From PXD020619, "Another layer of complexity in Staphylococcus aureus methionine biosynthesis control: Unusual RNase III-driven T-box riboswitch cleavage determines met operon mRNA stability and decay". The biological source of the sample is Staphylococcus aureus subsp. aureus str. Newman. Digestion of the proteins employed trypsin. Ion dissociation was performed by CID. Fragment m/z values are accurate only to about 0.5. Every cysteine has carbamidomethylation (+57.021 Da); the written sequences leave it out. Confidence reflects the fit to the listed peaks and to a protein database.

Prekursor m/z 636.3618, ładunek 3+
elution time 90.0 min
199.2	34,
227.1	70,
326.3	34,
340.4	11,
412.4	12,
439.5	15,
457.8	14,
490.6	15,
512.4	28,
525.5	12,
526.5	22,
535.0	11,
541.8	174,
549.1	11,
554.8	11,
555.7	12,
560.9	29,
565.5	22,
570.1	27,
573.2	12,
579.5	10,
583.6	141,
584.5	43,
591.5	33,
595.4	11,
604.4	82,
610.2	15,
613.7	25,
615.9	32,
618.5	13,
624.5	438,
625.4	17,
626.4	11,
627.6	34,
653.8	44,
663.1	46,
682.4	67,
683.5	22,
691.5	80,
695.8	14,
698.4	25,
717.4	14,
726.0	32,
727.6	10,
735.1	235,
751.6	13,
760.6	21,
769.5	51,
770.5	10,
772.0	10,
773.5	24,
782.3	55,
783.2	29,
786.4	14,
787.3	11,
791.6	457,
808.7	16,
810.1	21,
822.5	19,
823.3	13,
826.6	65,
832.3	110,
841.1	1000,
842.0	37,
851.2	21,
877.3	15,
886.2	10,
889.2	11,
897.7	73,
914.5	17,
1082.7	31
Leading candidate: LLVISPYDK(+8)TSVADIEK(+8)
Confidence in the match: 0.99
Modified residues: a heavy SILAC label on K9 and a heavy SILAC label on K17
Backbone bonds with an ion: 9 of 16
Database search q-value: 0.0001
Residues the ladder does not order: P6-T10, D14-K17
Peak identities:
512.4	y4
682.4	y6
769.5	y7
691.5	y12++
735.1	y13++
791.6	y14++
841.1	y15++
897.7	y16++
227.1	b2
326.3	b3
526.5	b5
570.1	b10++
663.1	b12++
698.4	b13++
726.0	y13-H2O++
604.4	b11-H2O++
832.3	y15-H2O++ or y15-NH3++
683.5	y6 isotope
770.5	y7 isotope